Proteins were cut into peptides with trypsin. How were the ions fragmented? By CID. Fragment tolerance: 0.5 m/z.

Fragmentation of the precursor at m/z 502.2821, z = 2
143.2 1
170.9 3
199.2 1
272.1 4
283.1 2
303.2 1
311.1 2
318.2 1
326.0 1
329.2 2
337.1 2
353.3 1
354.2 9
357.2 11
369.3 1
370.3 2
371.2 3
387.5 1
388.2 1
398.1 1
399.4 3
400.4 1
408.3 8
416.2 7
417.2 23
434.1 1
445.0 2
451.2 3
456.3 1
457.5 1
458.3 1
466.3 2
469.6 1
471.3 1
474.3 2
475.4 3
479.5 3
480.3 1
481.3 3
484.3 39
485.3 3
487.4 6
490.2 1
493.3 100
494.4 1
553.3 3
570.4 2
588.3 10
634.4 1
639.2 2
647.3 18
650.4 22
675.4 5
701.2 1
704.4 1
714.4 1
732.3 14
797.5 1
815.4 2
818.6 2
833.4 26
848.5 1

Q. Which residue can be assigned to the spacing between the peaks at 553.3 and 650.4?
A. gap=97.1; residue=proline (P); residue mass=97.1

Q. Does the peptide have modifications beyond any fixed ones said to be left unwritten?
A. No modification to report.

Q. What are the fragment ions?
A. 357.2 (y(4)), 553.3 (y(6)), 650.4 (y(7)), 354.2 (b(4)), 451.2 (b(5)), 647.3 (b(7)), 337.1 (b(4)-NH3), 493.3 (prec-H2O²⁺)

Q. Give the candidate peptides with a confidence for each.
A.
1. ANPAPPVGPAL: 99%

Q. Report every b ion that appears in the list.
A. b4, b5 and b7.

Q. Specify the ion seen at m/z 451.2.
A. m/z 451.2, ion b(5), the first 5 residues (ANPAP), charge 1+.

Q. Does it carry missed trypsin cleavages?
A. None were missed.